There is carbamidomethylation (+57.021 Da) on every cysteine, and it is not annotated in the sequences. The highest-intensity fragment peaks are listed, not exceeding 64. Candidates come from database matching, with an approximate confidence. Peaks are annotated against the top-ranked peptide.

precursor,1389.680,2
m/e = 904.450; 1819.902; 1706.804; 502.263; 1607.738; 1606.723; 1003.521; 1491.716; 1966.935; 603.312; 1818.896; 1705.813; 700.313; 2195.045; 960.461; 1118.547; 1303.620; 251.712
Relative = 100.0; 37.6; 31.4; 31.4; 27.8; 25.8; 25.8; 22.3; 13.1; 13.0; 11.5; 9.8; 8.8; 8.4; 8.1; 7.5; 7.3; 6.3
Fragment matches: 502.263 y4, 603.312 y5, 904.450 y8, 1003.521 y9, 1118.547 y10, 1303.620 y12, 1491.716 y14, 1606.723 y15, 1705.813 y16, 1818.896 y17, 700.313 b7, 960.461 b9, 1607.738 y15 isotope
Top hit: LGEEGVDLFLVDSTNADVPGFTPTER (90%)
Elemental formula: C122H188N30O44
Theoretical neutral mass: 2777.3396 Da
Explained intensity: 76%
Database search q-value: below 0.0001
Measured neutral mass: 2777.345 Da
Order not fixed by the main ion series: L1-D7, L8-F9, S13-T14, N15-A16, P19-F21, P23-R26

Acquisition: Organism: Microbacterium sp. Recorded for this sample: strain: HG3. Digestion protease: trypsin. The peptides were measured on Q Exactive HF.